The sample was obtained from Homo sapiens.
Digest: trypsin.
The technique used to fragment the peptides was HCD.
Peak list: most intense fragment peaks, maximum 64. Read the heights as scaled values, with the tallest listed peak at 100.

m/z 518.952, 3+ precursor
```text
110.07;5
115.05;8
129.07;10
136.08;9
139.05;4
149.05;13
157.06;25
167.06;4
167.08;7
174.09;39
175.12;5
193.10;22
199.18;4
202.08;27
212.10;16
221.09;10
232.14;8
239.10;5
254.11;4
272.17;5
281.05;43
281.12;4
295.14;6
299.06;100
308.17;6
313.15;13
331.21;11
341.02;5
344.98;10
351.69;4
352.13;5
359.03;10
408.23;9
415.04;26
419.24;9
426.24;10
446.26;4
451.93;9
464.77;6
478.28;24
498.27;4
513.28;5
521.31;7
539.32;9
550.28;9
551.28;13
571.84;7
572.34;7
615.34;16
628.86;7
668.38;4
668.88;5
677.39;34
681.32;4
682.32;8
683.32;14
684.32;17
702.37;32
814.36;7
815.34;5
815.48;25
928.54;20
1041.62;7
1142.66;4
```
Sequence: NSPNTLILSHFVGR (confidence 99%)
PTMs: none; Theoretical neutral mass: 1553.8314 Da; Intensity explained: 43%; Cleavages seen: 12 of 13; Protein: Nephrocystin-3 (NPHP3, Q7Z494); Species: Homo sapiens; Order not fixed by the main ion series: N1-S2
Fragment assignments: a2 (174.09); y12^2+ (677.39); y6 (702.37); b2 (202.08); y4 (478.28); y8 (928.54); y5 (615.34); int PNT (313.15); y3 (331.21); int PNTL (426.24); y12^3+ (451.93); y7^2+ (408.23); int PNTLI (539.32); y2 (232.14); y9^2+ (521.31); y10^2+ M+1 (572.34); y10^2+ (571.84); y11^2+ (628.86); y9 (1041.62); int PNT-H2O (295.14); y8^2+ (464.77); y5^2+ (308.17); precursor-NH3^3+ (513.28); y1 (175.12); immonium H (110.07); y12-H2O^2+ M+1 (668.88); y6^2+ (351.69); b3-H2O (281.12); y12-H2O^2+ (668.38); y10 (1142.66)